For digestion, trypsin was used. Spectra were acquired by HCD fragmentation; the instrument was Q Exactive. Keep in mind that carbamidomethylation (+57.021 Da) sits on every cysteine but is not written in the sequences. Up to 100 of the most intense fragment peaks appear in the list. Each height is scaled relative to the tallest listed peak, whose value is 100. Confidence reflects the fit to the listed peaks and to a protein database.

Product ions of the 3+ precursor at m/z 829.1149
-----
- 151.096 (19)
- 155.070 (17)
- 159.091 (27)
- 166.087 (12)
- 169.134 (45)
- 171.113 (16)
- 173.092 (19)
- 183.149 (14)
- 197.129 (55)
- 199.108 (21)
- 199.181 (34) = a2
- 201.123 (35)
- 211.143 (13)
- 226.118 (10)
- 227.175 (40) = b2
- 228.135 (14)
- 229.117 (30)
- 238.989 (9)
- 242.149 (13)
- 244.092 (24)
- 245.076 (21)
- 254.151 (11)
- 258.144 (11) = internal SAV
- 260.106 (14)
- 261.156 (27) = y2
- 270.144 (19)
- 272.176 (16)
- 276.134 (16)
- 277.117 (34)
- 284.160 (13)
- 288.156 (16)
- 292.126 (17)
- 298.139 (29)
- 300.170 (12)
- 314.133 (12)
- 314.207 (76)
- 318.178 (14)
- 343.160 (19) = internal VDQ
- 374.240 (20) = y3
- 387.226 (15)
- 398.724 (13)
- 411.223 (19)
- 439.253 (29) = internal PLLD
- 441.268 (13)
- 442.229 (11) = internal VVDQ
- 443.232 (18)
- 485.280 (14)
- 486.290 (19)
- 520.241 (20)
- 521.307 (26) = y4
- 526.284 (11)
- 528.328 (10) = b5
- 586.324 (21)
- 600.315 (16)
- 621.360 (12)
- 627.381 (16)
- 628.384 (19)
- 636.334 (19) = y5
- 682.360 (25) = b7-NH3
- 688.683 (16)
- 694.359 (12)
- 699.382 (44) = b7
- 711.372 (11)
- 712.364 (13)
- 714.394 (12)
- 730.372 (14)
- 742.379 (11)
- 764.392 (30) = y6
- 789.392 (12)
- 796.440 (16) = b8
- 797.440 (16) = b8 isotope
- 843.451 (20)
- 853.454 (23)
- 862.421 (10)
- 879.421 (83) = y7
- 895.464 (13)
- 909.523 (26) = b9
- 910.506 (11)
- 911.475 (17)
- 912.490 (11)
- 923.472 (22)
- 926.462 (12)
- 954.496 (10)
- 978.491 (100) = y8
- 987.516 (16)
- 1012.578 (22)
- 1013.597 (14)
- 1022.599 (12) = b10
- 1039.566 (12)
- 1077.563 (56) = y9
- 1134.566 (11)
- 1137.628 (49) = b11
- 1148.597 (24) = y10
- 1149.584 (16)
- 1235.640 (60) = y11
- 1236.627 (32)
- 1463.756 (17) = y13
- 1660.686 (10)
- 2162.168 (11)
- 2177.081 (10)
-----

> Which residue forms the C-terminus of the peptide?
Lysine, K.

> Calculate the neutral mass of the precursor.
Neutral mass = 3 × (m/z − 1.00728) = 2484.323 Da.

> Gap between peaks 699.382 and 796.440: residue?
Observed difference: 97.058. Matching residue: proline (P). Residue mass: 97.053.

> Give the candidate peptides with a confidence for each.
ILLGMGNPLLDISAVVDQDFLNK
Estimated confidence: 99%
Other candidates: -

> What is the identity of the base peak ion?
m/z 978.491 corresponds to y8, i.e. the last 8 residues (VDQDFLNK), charge 1+.

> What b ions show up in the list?
b2, b5, b7, b8, b9, b10 and b11.

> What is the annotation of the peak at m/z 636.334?
The ion y5 accounts for m/z 636.334: the last 5 residues (DFLNK), charge 1+.